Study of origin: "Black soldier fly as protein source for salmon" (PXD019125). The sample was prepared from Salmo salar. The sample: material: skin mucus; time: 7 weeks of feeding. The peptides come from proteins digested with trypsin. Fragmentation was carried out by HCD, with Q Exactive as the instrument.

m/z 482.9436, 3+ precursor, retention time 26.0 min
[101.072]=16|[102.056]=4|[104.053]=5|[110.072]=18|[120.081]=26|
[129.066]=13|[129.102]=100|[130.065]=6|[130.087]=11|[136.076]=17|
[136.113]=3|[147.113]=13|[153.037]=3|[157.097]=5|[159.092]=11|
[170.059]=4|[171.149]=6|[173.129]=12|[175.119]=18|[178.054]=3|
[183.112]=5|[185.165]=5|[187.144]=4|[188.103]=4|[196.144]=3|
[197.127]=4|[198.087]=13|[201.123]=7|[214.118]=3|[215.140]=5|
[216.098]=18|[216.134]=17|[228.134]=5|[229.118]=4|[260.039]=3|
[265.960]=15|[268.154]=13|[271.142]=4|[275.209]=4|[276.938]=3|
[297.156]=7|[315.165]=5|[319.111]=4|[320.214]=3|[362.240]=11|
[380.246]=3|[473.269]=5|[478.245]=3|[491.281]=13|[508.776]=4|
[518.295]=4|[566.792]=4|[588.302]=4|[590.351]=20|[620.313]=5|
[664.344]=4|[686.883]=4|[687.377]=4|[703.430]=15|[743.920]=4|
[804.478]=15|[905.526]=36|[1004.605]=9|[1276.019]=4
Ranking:
#1 AGVNTVTTLVESKK - 99%
Elemental formula: C62H111N17O22
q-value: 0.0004
Precursor neutral mass: 1445.809 Da
Order not shown by the fragments: A1-G2, N4-T5
Ions assigned: 101.072 (a2); 102.056 (Imm-E); 129.066 (b2); 129.102 (y1-H2O); 130.087 (y1-NH3); 147.113 (y1); 228.134 (b3); 271.142 (int. GVN); 275.209 (y2); 297.156 (int. VNT-H2O); 315.165 (int. VNT); 362.240 (y3); 473.269 (y4-H2O); 491.281 (y4); 590.351 (y5); 703.430 (y6); 804.478 (y7); 905.526 (y8); 1004.605 (y9)